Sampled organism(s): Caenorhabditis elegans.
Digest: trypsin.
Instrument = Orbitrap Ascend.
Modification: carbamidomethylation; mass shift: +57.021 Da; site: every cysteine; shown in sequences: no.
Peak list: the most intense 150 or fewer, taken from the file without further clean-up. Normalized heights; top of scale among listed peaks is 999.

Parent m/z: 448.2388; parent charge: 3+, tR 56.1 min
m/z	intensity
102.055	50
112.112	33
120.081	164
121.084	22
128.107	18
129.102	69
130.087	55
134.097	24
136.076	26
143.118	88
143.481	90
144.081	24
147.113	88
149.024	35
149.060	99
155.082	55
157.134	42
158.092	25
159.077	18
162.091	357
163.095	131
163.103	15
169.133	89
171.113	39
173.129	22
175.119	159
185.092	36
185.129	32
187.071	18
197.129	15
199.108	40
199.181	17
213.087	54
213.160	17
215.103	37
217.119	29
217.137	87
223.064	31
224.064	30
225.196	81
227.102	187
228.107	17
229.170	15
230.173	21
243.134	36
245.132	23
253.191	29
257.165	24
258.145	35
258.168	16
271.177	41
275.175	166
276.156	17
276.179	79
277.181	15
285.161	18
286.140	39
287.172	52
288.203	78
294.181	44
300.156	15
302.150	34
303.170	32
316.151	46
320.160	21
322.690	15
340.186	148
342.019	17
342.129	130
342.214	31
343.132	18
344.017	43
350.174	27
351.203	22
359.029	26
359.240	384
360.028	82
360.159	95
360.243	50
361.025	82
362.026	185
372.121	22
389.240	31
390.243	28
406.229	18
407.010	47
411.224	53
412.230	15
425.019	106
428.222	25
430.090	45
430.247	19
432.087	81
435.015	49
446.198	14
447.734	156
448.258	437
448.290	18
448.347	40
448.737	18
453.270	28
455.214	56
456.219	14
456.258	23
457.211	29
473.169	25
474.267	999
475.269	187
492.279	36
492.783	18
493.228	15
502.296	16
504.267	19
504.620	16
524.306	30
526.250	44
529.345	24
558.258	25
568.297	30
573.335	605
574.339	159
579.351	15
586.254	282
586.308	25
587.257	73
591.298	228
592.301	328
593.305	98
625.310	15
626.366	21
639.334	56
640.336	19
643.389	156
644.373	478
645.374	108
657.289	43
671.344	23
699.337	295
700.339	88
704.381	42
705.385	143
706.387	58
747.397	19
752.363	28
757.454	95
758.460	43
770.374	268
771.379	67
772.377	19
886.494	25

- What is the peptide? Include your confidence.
  LMDPELAVDALR
Probability correct: 99%

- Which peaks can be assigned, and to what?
  y1 +R = 175.119, y2 +L = 288.203, y3 +A = 359.240, y4 +D = 474.267, y5 +V = 573.335, y5 2+ = 287.172, y6 +A = 644.373, y6 2+ = 322.690, y7 +L = 757.454, y8 +E = 886.494, y9 2+ +P = 492.279, b2 +LM = 245.132, b3 +D = 360.159, b4 +P = 457.211, b5 +E = 586.254, b6 +L = 699.337, b7 +A = 770.374, y1-NH3 = 158.092, y2-NH3 = 271.177, y3-NH3 = 342.214, y4-H2O = 456.258, y6-H2O = 626.366, b7-H2O = 752.363, a2 = 217.137, a5 = 558.258, a6 = 671.344, int(AV-CO) = 143.118, int(LA-CO) = 157.134, int(DA-CO) = 159.077, int(AV) = 171.113, int(DP-CO) = 185.092, int(LA) = 185.129, int(DA) = 187.071, int(PE-CO) = 199.108, int(DP) = 213.087, int(VD) = 215.103, int(PE) = 227.102, int(EL) = 243.134, int(AVD) = 286.140, int(DAL) = 300.156, int(PEL) = 340.186, int(DPE) = 342.129, int(PELA) = 411.224, int(DPEL) = 455.214, int(MDPE) = 473.169, imm. E = 102.055, int(PE) isotope = 228.107, int(DPE) isotope = 343.132, y3 isotope = 360.243, int(PELA) isotope = 412.230, int(DPEL) isotope = 456.219, y4 isotope = 475.269, y9 2+ isotope = 492.783, y5 isotope = 574.339, b5 isotope = 587.257, y6 isotope = 645.374, b6 isotope = 700.339, y7 isotope = 758.460, b7 isotope = 771.379, b7 2nd isotope = 772.377

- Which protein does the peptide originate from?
  Condensin complex subunit 1 (dpy-28, Q9U2M1), residues 883 to 894.

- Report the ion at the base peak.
  m/z: 474.267 | Ion: y4 | Description: the last 4 residues (DALR), charge 1+